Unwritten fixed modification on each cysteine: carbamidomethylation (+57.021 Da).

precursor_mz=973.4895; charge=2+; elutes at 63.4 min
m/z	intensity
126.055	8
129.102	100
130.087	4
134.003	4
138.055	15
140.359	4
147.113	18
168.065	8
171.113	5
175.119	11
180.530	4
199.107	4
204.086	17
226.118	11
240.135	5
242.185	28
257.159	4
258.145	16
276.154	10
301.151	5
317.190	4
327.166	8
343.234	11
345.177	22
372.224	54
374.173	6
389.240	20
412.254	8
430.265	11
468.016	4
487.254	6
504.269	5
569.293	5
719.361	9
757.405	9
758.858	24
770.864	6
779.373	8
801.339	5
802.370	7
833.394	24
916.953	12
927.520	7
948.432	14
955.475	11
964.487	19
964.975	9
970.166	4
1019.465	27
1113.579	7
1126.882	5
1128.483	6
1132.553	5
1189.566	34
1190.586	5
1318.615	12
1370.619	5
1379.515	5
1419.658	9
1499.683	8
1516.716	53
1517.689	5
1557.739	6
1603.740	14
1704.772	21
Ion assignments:
- 129.10: y1-H2O
- 1516.72: y14
- 1189.57: y11
- 242.19: b2
- 1019.47: y9
- 758.86: y14++
- 833.39: y7
- 1704.77: y16
- 389.24: y3
- 964.49: parent-H2O++
- 147.11: y1
- 258.15: y2-H2O
- 948.43: y8
- 1603.74: y15
- 916.95: y17++
- 1318.62: y12
- 430.27: b4
- 343.23: b3
- 276.15: y2
- 719.36: y6
- 964.98: parent-NH3++
- 1419.66: y13
- 757.41: b7
- 779.37: b15++
- 412.25: b4-H2O
- 1499.68: y14-NH3
- 802.37: y15++
- 927.52: b9
- 1113.58: b11
- 770.86: b15-NH3++
- 1557.74: b15
- 1132.55: y10
- 504.27: y4
- 569.29: internal PTEGLA
- 171.11: internal GL
- 130.09: y1-NH3
- 199.11: internal PT
Peptide candidates:
1. LKTSPTEGLADNTNDLEK	0.99
PTMs: none
Molecular formula: C81H136N22O33
Calculated monoisotopic mass: 1944.9640 Da
Mass error: +0.2 ppm
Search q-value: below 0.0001
Protein: Calcium-transporting ATPase (Atp2b3, Q0VF55)
Position in protein: 63-80
Neutral mass: 1944.964 Da
Stretches of unproven order: T13-N14

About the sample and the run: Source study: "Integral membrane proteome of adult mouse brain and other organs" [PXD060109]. The sample was taken from Mus musculus. Experimental condition: genotype: wild type; material: forebrain; extract: integral membrane fraction (carbonate-extracted); time: adult. The digesting enzyme was trypsin.